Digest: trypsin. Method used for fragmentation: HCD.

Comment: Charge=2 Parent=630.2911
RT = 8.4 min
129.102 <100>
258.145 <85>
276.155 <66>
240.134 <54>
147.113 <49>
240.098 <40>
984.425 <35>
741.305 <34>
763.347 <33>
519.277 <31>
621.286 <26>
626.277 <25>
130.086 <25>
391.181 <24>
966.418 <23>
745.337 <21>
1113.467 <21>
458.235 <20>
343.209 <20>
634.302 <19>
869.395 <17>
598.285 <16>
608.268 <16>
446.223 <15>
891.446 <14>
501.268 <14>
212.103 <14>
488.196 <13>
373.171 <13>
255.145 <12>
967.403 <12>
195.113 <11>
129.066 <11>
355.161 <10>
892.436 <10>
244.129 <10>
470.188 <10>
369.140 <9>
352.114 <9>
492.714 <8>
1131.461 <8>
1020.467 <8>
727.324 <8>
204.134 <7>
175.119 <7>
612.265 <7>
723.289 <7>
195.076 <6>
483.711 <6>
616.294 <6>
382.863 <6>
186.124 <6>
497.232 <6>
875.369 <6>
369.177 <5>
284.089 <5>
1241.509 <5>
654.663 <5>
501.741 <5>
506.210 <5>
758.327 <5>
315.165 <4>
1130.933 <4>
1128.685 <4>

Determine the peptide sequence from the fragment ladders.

In neutral form, the 2+ precursor at m/z 630.2911 has a mass of 1258.568 Da.

The y ladder begins at 19.018 (water plus a proton) and is read from the C-terminus:
y1 147.113: +128.095 = K
y2 276.155: +129.042 = E
y3 391.181: +115.026 = D
y4 519.277: +128.096 = K
y5 634.302: +115.025 = D
y6 763.347: +129.045 = E
y7 891.446: +128.099 = K
Remainder from the last y ion to MH+: 368.13 = a gap, left open

b ladder from the N-terminus, baseline proton = 1.007:
b ion 240.098: +239.091 = a gap, left open
b ion 369.140: +129.042 = E
b ion 497.232: +128.092 = K
b ion 626.277: +129.045 = E
b ion 741.305: +115.028 = D
b ion 869.395: +128.090 = K
b ion 984.425: +115.030 = D
b ion 1113.467: +129.042 = E
Step from the last b ion to MH+ less water: 128.10 = K

Sequence with mass gaps: [gap 239.091]EKEDKDEK.

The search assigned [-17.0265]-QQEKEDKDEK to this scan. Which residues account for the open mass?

The gap of 239.091 is [-17.0265]-QQ, calculated 239.091.
Total: 1258.568 Da calculated, 1258.568 Da from the precursor.

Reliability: near certain, 99%
Ion assignments: y(1) +K = 147.113; y(2) +E = 276.155; y(3) +D = 391.181; y(4) +K = 519.277; y(5) +D = 634.302; y(6) +E = 763.347; y(7) +K = 891.446; y(7)++ = 446.223; b(2) +[-17.0265]-QQ = 240.098; b(3) +E = 369.140; b(4) +K = 497.232; b(5) +E = 626.277; b(6) +D = 741.305; b(7) +K = 869.395; b(8) +D = 984.425; b(8)++ = 492.714; b(9) +E = 1113.467; y(1)-H2O = 129.102; y(1)-NH3 = 130.086; y(2)-H2O = 258.145; y(3)-H2O = 373.171; y(4)-H2O = 501.268; y(5)-H2O = 616.294; y(6)-H2O = 745.337; y(8)-H2O++ = 501.741; b(3)-NH3 = 352.114; b(5)-H2O = 608.268; b(6)-H2O = 723.289; b(8)-H2O = 966.418; b(8)-NH3 = 967.403; b(8)-H2O++ = 483.711; a(2) = 212.103; a(5) = 598.285; precursor-H2O++ = 621.286; int DK = 244.129; int EDKD = 488.196